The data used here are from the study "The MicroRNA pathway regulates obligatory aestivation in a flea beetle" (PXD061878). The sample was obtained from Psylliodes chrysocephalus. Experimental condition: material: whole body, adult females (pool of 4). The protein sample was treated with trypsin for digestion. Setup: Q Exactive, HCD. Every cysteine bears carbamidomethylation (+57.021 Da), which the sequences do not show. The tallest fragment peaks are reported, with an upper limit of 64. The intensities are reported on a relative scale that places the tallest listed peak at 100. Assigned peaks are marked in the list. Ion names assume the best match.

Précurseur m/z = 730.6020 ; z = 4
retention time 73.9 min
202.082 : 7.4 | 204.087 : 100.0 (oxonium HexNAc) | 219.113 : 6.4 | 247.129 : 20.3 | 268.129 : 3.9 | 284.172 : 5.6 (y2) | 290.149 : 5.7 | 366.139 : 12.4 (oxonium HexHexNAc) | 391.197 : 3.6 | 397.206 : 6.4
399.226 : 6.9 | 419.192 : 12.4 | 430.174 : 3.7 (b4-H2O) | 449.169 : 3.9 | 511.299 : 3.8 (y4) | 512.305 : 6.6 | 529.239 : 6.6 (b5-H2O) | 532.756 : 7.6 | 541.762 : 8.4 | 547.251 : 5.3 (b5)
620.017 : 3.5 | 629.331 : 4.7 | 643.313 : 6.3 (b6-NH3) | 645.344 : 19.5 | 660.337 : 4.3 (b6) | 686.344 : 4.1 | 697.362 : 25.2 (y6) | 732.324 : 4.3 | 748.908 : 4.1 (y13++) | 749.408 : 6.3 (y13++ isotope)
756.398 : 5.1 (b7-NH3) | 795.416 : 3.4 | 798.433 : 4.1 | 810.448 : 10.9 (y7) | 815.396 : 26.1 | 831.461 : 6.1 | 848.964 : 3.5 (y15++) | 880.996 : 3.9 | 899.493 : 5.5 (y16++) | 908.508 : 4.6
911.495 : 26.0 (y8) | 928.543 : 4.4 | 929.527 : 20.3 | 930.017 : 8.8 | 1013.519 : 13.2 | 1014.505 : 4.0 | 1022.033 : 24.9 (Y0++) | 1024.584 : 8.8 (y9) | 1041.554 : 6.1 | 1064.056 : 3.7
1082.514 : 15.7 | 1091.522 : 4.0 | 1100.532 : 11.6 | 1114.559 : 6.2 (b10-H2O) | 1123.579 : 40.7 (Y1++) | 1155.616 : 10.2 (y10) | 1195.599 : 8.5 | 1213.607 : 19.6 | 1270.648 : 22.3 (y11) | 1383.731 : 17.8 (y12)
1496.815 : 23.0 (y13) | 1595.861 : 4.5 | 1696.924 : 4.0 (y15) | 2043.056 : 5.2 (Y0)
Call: MN(HexNAc2Hex2Fuc1)TTVLLDMITLGENIHK (prob. 90%)
Modified residues: an N-glycan of composition HexNAc2Hex2Fuc1 on N2; Molecular formula: C122H207N25O52S2; Precursor mass error: +0.9 ppm; Bond coverage: 12 of 17; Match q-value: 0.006; From protein: Uncharacterized protein (PSYICH_LOCUS2493, A0A9P0CHA6); Species: Psylliodes chrysocephalus; Observed mass: 2918.379 Da